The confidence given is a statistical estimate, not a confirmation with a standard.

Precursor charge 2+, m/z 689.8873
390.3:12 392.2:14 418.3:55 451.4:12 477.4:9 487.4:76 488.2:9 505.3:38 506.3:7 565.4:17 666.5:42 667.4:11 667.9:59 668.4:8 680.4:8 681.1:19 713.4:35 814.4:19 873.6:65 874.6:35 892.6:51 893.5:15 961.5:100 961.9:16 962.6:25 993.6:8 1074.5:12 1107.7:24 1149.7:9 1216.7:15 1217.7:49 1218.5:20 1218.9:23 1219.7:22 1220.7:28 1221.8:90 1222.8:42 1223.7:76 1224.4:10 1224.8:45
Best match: (tmtpro)-IFTPETNPR
Posterior probability: 0.99
Modifications: a TMTpro tag on the N-terminus | Chemical formula: C56[13C]7H100N14[15N]2O18 | Monoisotopic mass: 1377.7577 Da | Share of listed intensity explained: 40% | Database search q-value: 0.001 | Protein match: Plasminogen (PLG, P12545) | Protein's organism: Macaca mulatta
Ions assigned:
- a1, 390.3
- b1, 418.3
- y4, 487.4
- y4 13C, 488.2
- b2, 565.4
- b3, 666.5
- b3 13C, 667.4
- precursor-H2O++, 681.1
- y6, 713.4
- y7, 814.4
- b5, 892.6
- b5 13C, 893.5
- y8, 961.5
- b6, 993.6
- b7, 1107.7

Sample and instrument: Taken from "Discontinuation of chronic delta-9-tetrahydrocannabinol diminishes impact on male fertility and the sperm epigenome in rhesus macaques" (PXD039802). The origin of the sample is Macaca mulatta. Proteolysis: trypsin. The mass spectrometer used for acquisition was Orbitrap Fusion. MS2 resolution: low (0.5 m/z tolerance).